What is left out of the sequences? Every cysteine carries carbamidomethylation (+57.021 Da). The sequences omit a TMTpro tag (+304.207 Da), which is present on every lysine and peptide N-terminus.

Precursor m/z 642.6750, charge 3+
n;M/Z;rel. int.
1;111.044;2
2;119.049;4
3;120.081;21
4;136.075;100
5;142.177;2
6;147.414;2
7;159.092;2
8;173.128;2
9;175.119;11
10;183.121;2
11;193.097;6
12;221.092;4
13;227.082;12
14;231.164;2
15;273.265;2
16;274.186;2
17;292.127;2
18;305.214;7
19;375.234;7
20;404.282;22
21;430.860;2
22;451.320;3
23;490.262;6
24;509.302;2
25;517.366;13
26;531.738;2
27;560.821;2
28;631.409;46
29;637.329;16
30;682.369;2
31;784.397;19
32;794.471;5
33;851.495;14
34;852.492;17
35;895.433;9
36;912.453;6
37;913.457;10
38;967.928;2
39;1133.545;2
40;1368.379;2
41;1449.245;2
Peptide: VLNYGYQFFDTVR (confident, 99%)
Mods: only the fixed ones; Precursor mass error: +1.2 ppm; Matched intensity: 80%; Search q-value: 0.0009
Ions assigned: 120.081 -> immonium F; 136.075 -> immonium Y; 175.119 -> y_1; 193.097 -> int YG-CO; 221.092 -> int YG; 274.186 -> y_2; 292.127 -> int YQ; 305.214 -> intact tag; 375.234 -> y_3; 404.282 -> b_1; 490.262 -> y_4; 517.366 -> b_2; 631.409 -> b_3; 637.329 -> y_5; 784.397 -> y_6; 794.471 -> b_4; 851.495 -> b_5; 895.433 -> y_7-NH3; 912.453 -> y_7

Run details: Digestion enzyme: trypsin. The measurements were made on Orbitrap Exploris 480. Multiply charged fragments may be listed at their singly charged m/z, since the data were charge-deconvoluted.